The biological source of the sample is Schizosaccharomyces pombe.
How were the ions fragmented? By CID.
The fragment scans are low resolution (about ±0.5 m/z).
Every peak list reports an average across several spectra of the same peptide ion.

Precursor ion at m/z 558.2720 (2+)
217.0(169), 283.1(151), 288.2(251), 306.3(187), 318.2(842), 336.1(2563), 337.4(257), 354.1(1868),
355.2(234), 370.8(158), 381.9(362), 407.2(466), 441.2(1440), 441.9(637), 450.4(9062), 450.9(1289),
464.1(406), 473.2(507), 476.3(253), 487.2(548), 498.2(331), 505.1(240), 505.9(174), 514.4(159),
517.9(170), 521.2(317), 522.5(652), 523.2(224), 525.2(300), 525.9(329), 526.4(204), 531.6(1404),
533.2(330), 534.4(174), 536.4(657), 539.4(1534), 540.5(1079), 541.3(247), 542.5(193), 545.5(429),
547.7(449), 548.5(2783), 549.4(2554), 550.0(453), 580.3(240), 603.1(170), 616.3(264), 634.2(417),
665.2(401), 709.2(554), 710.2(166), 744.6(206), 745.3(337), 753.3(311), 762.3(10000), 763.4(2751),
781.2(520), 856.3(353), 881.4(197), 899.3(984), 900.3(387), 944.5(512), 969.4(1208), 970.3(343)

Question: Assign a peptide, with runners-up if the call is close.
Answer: SEHPEEFLK - 99%

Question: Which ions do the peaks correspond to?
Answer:
y6 762.3
y7 2+ 450.4
y6 iso1 763.4
b3-H2O 336.1
b3 354.1
y7-H2O 2+ 441.2
b8 969.4
y7 899.3
b6 709.2
y3 407.2
y5 665.2
y7 iso1 900.3
b7 856.3
b8 iso1 970.3
y6-NH3 745.3
b5 580.3
b3 iso1 355.2
y7-H2O 881.4
b2 217.0
b6 iso1 710.2

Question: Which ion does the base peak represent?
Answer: You are looking at y6 at m/z 762.3, which corresponds to the last 6 residues (PEEFLK), charge 1+.

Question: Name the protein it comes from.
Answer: Enoyl-[acyl-carrier-protein] reductase, mitochondrial (etr1, Q10488), residues 311 to 319.

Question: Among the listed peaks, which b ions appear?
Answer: b2, b3, b5, b6, b7 and b8.

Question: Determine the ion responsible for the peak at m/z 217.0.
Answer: Identity of m/z 217.0: b2 - the first 2 residues (SE), charge 1+.